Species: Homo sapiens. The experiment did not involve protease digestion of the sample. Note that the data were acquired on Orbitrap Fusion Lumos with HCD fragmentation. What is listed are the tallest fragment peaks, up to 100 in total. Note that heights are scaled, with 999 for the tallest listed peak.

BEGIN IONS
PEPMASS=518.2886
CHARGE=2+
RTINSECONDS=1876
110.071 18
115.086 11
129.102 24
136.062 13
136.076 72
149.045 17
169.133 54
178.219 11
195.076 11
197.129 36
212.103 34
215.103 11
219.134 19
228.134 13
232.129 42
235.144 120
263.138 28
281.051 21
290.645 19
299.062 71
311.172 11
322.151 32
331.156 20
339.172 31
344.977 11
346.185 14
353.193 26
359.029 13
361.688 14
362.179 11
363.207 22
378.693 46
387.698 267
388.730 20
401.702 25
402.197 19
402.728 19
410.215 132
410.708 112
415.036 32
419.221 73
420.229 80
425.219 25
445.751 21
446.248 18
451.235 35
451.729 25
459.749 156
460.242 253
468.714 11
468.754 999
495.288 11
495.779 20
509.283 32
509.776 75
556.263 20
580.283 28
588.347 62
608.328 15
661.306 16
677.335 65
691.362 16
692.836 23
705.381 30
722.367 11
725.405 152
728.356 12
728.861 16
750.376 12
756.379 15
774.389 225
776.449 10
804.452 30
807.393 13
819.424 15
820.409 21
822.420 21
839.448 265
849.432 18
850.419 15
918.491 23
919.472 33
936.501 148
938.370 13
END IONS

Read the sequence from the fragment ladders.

Precursor: m/z 518.2886; charge: 2+; neutral mass: 1034.563 Da.

y series from the C-terminal end, starting value H2O + H+ (19.018):
y2 232.129: +213.111 = tentatively G + R, or N + V, order unknown
y 588.347: +356.218 = a gap of unknown composition
y 725.405: +137.058 = H
y 839.448: +114.043 = N
y 936.501: +97.053 = P
MH+ exceeds the last y ion by 99.07, corresponding to V

b ions, from the N-terminus, starting at a proton (1.007):
b2 197.129: +196.122 = tentatively P + V, order unknown
b3 311.172: +114.043 = N
b 691.362: +380.190 = a gap of unknown composition
b 804.452: +113.090 = L/I
b 918.491: +114.039 = N
Subtracting water and the last b ion from MH+: 99.07 = V

Between the cleavages of b 691.362 and y 588.347, by the precursor mass: 243.13 = tentatively D + K, or R + S, order unknown

Result: VPNH<gap 243.13>LNV, incomplete where a mass is shown. Leu and Ile weigh the same, so both are written L.

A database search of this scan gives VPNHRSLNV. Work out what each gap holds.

RS weighs 243.133, for the gap of 243.13.
Calculated mass 1034.562 Da; observed 1034.563 Da.

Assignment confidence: 0.99
Fragment matches: immonium H (110.071), a2 (169.133), b2 (197.129), internal PN (212.103), y2-NH3 (215.103), internal LN (228.134), y2 (232.129), b3 (311.172), b6++ (346.185), y6++ (363.207), b7++ (402.728), y7++ (420.229), b8-NH3++ (451.235), b8++ (459.749), y8-NH3++ (460.242), y8++ (468.754), precursor-H2O++ (509.283), precursor-NH3++ (509.776), y5 (588.347), b6 (691.362), internal PNHRSL (705.381), y6 (725.405), a7 (776.449), b7 (804.452), y7-NH3 (822.420), y7 (839.448), b8 (918.491), y8-NH3 (919.472), y8 (936.501)